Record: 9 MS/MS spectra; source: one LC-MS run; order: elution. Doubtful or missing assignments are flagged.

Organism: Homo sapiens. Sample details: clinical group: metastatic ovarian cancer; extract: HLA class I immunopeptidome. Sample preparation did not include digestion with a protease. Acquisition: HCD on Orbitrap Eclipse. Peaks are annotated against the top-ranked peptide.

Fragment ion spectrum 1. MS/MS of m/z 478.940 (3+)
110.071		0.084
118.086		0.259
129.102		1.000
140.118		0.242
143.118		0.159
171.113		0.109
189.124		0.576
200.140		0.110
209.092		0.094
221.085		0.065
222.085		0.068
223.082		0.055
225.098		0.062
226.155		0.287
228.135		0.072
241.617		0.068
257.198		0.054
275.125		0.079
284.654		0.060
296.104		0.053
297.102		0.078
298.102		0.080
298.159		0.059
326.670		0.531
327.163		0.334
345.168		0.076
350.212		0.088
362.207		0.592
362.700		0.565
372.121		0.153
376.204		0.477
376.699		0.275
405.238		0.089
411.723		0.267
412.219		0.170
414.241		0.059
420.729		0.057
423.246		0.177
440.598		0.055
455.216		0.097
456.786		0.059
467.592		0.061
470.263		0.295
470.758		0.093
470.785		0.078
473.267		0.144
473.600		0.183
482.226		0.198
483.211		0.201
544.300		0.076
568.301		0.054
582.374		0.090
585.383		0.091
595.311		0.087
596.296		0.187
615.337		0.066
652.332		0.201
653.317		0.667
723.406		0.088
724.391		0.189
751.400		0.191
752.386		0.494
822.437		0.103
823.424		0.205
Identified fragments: none
Suggested sequence: unidentified

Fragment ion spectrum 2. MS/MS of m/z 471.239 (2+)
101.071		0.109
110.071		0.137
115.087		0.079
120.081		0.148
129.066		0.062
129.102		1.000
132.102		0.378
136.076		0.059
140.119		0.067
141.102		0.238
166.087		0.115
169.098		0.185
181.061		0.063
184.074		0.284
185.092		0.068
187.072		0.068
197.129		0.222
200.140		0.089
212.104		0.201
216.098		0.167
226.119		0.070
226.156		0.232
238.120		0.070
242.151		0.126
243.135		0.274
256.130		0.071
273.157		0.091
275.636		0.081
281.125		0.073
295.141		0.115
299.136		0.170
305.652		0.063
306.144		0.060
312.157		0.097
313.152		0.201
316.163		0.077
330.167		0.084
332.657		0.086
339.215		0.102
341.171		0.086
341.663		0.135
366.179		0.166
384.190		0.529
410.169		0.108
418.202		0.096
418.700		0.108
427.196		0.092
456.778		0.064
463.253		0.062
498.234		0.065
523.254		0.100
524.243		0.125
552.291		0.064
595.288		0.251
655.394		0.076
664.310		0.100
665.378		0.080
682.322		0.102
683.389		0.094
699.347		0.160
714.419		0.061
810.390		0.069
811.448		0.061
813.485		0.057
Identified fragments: 132.102 (y1 +I), 169.098 (b2 +AP), 256.130 (b3 +S), 384.190 (b4 +Q), 595.288 (b6 +PN), 682.322 (b7 +S), 810.390 (b8 +Q), 242.151 (y2-H2O), 243.135 (y2-NH3), 330.167 (y3-NH3), 238.120 (b3-H2O), 366.179 (b4-H2O), 664.310 (b7-H2O), 141.102 (a2), 281.125 (internal PNS-H2O), 295.141 (internal PSQ-H2O), 299.136 (internal PNS), 313.152 (internal PSQ), 427.196 (internal SQPN), 101.071 (imm. Q)
Suggested sequence: APSQPNSQI
Estimated confidence: 90%

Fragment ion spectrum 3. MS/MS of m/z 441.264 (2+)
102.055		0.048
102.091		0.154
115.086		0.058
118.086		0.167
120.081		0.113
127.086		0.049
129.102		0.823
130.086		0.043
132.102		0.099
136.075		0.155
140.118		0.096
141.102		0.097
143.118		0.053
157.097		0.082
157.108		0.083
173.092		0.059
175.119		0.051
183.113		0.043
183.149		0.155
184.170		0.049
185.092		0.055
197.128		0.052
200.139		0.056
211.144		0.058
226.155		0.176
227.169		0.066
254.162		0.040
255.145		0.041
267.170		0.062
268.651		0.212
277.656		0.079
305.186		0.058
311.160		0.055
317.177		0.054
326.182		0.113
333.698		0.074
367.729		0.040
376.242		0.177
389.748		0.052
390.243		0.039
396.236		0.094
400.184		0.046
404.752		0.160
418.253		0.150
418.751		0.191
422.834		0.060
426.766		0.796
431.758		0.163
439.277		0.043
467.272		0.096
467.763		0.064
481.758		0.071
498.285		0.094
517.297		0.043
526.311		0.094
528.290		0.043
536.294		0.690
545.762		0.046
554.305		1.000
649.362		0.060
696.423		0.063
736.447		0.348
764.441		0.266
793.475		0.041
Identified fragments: 118.086 (y1 +V), 254.162 (b2 +RP), 396.236 (b4 +AA), 467.272 (b5 +A), 554.305 (b6 +S), 277.656 (b6^2), 326.182 (b7^2 +P), 764.441 (b8 +I), 536.294 (b6-H2O), 268.651 (b6-H2O^2), 317.177 (b7-H2O^2), 439.277 (a5), 526.311 (a6), 736.447 (a8)
Suggested sequence: RPAAASPIV
Estimated confidence: 95%

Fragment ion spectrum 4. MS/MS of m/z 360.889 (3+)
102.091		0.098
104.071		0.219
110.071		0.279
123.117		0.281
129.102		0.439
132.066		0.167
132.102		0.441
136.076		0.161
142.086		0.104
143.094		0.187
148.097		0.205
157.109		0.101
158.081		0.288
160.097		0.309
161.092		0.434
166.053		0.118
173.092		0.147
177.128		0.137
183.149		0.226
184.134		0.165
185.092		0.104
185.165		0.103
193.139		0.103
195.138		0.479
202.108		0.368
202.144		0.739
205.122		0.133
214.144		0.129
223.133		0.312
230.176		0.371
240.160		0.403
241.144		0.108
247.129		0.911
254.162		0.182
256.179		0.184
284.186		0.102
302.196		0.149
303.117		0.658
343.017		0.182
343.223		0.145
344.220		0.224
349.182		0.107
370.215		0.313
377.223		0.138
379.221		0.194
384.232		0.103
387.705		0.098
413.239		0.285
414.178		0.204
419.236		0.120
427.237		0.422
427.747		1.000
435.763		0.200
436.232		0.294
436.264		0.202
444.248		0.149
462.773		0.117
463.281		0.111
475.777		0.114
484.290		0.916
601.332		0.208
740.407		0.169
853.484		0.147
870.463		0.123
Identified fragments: 132.102 (y1 +L), 601.332 (y5), 379.221 (y6^2 +R), 435.763 (y7^2 +L), 484.290 (y8^2 +P), 740.407 (y6-NH3), 370.215 (y6-H2O^2), 853.484 (y7-NH3), 475.777 (y8-NH3^2), 183.149 (a2), 436.264 (y7^2 isotope)
Suggested sequence: IPLRPRESL
Estimated confidence: 98%

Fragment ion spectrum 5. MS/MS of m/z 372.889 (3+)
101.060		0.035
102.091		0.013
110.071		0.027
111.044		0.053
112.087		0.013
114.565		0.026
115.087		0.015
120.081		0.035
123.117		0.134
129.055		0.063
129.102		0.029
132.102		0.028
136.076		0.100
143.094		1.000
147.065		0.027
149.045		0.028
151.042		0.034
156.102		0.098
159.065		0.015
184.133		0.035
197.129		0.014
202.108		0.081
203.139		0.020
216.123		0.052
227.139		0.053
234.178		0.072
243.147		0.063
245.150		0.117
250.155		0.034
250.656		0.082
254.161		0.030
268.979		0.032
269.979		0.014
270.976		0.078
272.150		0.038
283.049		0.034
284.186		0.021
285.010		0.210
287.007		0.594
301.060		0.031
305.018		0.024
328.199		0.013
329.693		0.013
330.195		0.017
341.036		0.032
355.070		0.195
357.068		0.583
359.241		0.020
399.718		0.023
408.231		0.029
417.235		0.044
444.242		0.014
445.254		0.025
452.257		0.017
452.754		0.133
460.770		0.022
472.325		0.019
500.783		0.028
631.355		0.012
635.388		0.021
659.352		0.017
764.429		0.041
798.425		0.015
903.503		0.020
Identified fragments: 132.102 (y1 +L), 203.139 (y2 +A), 359.241 (y3 +R), 472.325 (y4 +I), 635.388 (y5 +Y), 764.429 (y6 +E), 460.770 (y7^2 +R), 197.129 (b2 +VP), 903.503 (y7-NH3), 452.257 (y7-NH3^2), 500.783 (y8-NH3^2), 112.087 (imm. R-NH3), 136.076 (imm. Y)
Suggested sequence: VPREYIRAL
Estimated confidence: 90%

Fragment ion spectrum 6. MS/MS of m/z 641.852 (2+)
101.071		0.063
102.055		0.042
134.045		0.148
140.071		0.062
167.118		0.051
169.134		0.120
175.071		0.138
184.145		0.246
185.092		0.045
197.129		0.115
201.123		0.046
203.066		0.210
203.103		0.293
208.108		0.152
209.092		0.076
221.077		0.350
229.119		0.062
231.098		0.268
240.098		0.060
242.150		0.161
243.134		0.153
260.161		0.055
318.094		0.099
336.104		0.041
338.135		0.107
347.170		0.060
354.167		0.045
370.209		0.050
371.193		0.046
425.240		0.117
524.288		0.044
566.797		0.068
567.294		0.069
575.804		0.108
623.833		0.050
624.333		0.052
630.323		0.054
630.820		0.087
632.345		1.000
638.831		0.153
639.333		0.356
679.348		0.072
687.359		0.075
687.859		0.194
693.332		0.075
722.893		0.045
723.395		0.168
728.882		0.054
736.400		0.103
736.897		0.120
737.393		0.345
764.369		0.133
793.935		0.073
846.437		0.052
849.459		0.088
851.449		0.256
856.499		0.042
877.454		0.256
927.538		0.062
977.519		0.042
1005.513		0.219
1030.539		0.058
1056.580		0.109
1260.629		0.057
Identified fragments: none
Suggested sequence: no reliable match

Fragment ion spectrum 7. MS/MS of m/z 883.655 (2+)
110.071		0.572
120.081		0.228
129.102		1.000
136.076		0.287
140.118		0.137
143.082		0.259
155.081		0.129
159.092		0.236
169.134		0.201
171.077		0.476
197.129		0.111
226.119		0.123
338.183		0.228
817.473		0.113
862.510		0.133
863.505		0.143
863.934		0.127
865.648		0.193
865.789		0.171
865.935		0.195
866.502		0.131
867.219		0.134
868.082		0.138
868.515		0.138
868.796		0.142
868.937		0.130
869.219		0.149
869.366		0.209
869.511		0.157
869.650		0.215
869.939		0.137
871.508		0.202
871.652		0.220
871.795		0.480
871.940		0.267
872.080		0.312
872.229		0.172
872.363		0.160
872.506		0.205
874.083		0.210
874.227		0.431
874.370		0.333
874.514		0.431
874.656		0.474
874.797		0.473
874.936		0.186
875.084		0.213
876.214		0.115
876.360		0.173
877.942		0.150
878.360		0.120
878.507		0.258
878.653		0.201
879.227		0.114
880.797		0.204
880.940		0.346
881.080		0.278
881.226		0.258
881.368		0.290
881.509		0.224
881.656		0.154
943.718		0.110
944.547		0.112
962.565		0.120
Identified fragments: none
Suggested sequence: none found

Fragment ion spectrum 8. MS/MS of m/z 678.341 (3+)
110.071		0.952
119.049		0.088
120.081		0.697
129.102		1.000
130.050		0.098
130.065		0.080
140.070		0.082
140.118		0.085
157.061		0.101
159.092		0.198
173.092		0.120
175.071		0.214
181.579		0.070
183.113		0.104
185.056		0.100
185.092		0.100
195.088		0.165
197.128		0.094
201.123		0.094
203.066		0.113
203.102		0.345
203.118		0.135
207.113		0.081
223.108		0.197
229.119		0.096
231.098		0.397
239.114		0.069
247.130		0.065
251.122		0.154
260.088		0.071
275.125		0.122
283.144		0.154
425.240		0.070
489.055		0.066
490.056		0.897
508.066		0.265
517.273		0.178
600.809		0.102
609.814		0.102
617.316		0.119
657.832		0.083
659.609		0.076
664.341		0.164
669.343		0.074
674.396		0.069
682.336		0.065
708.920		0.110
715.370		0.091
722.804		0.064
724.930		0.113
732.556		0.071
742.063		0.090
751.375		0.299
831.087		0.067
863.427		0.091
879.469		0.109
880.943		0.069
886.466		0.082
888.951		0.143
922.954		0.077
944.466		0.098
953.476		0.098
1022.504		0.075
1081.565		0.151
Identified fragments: none
Suggested sequence: no confident match

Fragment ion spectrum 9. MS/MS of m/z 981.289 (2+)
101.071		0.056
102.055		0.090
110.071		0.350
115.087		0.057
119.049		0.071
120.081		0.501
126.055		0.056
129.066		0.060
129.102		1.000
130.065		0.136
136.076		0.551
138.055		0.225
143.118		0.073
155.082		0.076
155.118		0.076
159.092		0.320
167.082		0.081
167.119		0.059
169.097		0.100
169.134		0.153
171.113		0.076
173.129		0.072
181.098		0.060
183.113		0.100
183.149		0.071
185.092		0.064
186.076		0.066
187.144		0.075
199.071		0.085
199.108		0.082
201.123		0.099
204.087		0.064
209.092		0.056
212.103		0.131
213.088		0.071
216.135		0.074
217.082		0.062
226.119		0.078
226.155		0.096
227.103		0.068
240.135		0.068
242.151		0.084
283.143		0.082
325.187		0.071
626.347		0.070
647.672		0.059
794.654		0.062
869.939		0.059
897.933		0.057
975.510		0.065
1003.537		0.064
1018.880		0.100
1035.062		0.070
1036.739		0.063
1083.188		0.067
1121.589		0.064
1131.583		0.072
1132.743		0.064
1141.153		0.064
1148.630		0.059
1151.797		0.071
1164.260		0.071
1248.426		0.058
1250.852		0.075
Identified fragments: none
Suggested sequence: no reliable match